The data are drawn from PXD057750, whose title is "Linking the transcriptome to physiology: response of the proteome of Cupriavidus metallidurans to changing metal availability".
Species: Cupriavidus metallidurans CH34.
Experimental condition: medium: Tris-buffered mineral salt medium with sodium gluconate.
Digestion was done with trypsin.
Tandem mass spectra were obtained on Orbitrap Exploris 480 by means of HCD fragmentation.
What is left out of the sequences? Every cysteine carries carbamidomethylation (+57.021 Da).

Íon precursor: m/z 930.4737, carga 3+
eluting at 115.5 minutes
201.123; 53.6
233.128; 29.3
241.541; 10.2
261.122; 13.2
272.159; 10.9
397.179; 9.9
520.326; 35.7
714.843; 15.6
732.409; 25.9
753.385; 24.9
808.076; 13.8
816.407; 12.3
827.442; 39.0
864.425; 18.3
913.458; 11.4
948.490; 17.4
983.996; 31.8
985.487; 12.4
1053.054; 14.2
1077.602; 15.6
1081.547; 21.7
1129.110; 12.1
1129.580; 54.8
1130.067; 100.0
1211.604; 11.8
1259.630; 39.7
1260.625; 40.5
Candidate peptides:
* SLAPYPGHAYSRPEADFVVPDVFVR (prob. 90%)
Mods: none; Elemental formula: C130H189N33O36; Calculated mass: 2788.3973 Da; Mass error: +0.7 ppm; Matched intensity: 47%; Taxon: Cupriavidus metallidurans; Measured neutral mass: 2788.399 Da
Identified fragments: 201.123 -> b2, 233.128 -> internal PY-CO, 261.122 -> internal PY, 272.159 -> b3, 520.326 -> y4, 732.409 -> y6, 948.490 -> y16 2+, 983.996 -> y17 2+, 1077.602 -> y9, 1129.580 -> y20 2+, 1259.630 -> y22 2+